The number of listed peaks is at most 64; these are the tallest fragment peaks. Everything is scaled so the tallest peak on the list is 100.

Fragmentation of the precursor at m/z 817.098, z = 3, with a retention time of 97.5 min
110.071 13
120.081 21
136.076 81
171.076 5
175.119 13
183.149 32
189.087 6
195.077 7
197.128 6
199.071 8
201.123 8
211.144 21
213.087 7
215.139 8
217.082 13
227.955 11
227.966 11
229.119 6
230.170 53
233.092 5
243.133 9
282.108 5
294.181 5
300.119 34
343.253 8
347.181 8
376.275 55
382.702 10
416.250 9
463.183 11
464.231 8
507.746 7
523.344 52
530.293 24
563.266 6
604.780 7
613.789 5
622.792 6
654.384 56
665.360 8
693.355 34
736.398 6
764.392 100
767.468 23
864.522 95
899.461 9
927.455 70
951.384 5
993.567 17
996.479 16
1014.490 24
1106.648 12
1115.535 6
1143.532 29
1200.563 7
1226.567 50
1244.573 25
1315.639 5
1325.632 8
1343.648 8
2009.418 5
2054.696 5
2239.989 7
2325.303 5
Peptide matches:
1. (tmt)-WNYAYSETVIEPLMFK(tmt) - high, 99%
Elemental formula: C111[13C]8H175N21[15N]2O30S; Theoretical neutral mass: 2448.2805 Da; Explained intensity: 80%; Organism: Drosophila melanogaster; Precursor neutral mass: 2448.272 Da; Order not shown by the fragments: none
Fragment assignments: y1+ 376.275, y2+ 523.344, y3+ 654.384, y4+ 767.468, y5+ 864.522, y6+ 993.567, y7+ 1106.648, b1+ 416.250, b2+ 530.293, b3+ 693.355, b4+ 764.392, b5+ 927.455, b6+ 1014.490, b7+ 1143.532, b8+ 1244.573, b9+ 1343.648, b6-H2O+ 996.479, b8-H2O+ 1226.567, b9-H2O+ 1325.632, a3+ 665.360, a4+ 736.398, a5+ 899.461, a7+ 1115.535, internal-PL-CO 183.149, internal-SE-CO 189.087, internal-SE-H2O 199.071, internal-TV 201.123, internal-PL 211.144, internal-IE-CO 215.139, internal-SE 217.082, internal-IE 243.133, imm. F 120.081, imm. Y 136.076, intact tag 230.170

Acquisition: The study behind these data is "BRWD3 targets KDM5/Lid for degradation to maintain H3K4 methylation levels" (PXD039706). The sample was sourced from Drosophila melanogaster. Sample details: material: embryos; time: 18-24 h after egg laying; extract: anti-HA immunoprecipitation; mixed conditions: BRWD3-HA IP and Oregon-R control IP, 3 replicates each. The protease used was trypsin. Acquisition: HCD on Orbitrap Fusion.